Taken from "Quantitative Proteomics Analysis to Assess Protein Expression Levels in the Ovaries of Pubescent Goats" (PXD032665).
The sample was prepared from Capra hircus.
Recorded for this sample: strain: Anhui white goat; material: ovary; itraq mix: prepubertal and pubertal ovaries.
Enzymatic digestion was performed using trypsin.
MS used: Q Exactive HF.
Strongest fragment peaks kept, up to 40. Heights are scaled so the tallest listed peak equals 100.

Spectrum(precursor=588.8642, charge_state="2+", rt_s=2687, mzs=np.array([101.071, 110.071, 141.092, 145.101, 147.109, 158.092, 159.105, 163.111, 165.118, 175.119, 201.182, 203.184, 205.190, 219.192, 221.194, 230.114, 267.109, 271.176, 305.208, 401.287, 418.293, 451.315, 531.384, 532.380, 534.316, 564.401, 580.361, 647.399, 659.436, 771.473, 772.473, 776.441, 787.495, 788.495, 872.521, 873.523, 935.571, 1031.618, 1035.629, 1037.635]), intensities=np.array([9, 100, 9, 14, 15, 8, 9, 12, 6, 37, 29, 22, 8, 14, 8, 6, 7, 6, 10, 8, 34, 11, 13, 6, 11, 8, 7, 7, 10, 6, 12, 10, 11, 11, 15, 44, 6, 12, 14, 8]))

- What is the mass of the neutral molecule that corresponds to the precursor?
  Neutral mass = 2 × (m/z − 1.00728) = 1175.714 Da.

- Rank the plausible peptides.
  [iTRAQ8plex]-TGALELLR 0.99

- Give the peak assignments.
  158.092	y1-NH3
175.119	y1
271.176	y2-NH3
401.287	y3
534.316	b3
580.361	parent-NH3^2
647.399	b4
771.473	y7
776.441	b5

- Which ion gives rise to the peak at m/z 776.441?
  The identity of the m/z 776.441 peak is b5: the first 5 residues (TGALE), charge 1+.

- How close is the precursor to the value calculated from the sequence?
  Error in ppm: -3.6 (calculated m/z 588.8663).